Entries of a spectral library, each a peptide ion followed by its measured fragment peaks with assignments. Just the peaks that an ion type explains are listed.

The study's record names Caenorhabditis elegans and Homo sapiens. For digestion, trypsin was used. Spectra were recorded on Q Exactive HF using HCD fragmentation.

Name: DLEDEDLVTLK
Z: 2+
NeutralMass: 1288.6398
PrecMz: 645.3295
mz: [102.0554, 129.1026, 130.0865, 147.1130, 187.1441, 197.1288, 201.1236, 215.1392, 217.0816, 229.1184, 245.0759, 260.1970, 358.1624, 360.1035, 361.2452, 460.3122, 473.1882, 573.3961, 817.4716, 932.4957, 1061.5372]
intensity: [11, 14, 12, 21, 4, 3, 100, 6, 4, 22, 5, 7, 3, 8, 17, 6, 4, 5, 4, 9, 9]
label: ["imm(E)", "y1-18", "y1-17", "y1", "internal TL-28", "internal TL-18", "a2", "internal TL", "internal ED-28", "b2", "internal ED", "y2", "b3", "internal DED", "y3", "y4", "b4", "y5", "y7", "y8", "y9"]
Confidence: very strong

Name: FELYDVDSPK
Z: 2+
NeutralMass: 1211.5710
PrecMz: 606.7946
mz: [84.0449, 84.0814, 86.0970, 102.0555, 120.0810, 129.1022, 130.0862, 136.0759, 147.1129, 185.0928, 187.1083, 215.1032, 215.1384, 226.1551, 243.1344, 244.1654, 249.1234, 277.1184, 279.0968, 330.1281, 331.1974, 392.1820, 446.2224, 545.2941, 660.3234, 823.3837, 936.4690, 1065.5170]
intensity: [11, 16, 70, 13, 100, 21, 10, 33, 20, 5, 7, 4, 11, 5, 6, 27, 58, 47, 4, 4, 17, 10, 8, 11, 13, 18, 18, 5]
label: ["imm(E-18)", "imm(K-17)", "imm(L/I)", "imm(E)", "imm(F)", "y1-18", "y1-17", "imm(Y)", "y1", "internal SP", "internal DV-28", "internal DV", "internal EL-28", "y2-18", "internal EL", "y2", "a2", "b2", "internal YD", "internal DVD", "y3", "internal LYD", "y4", "y5", "y6", "y7", "y8", "y9"]
Confidence: very strong

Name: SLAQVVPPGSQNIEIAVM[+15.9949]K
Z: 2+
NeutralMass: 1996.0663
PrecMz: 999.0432
mz: [147.1125, 173.1286, 183.1133, 200.1034, 201.1236, 228.1348, 230.1492, 254.1498, 272.1602, 294.1483, 299.1714, 313.1870, 327.2022, 372.2261, 382.2086, 393.2147, 398.2419, 400.2176, 464.2502, 471.2934, 481.2770, 482.2630, 499.2874, 580.3484, 598.3563, 619.8423, 651.8426, 668.3680, 700.3676, 706.3831, 1141.6205, 1238.6780, 1302.6737, 1335.7266, 1381.7135, 1399.7258, 1498.7964]
intensity: [6, 17, 5, 30, 36, 13, 5, 10, 20, 12, 27, 11, 7, 5, 20, 7, 6, 46, 17, 16, 26, 20, 54, 8, 9, 5, 5, 32, 41, 5, 5, 8, 11, 82, 6, 100, 8]
label: ["y1", "a2", "b2-18", "internal AQ", "b2", "internal QV", "y2-64", "b3-18", "b3", "y2", "internal AQV", "internal LAQ", "internal QVV", "a4", "b4-18", "y3", "internal AQVV", "b4", "y4", "a5", "b5-18", "b5-17", "b5", "b6-18", "b6", "y12-64^2+", "y12^2+", "y13-64^2+", "y13^2+", "y6", "y11-64", "y12-64", "y12", "y13-64", "y13-18", "y13", "y14"]
Confidence: very strong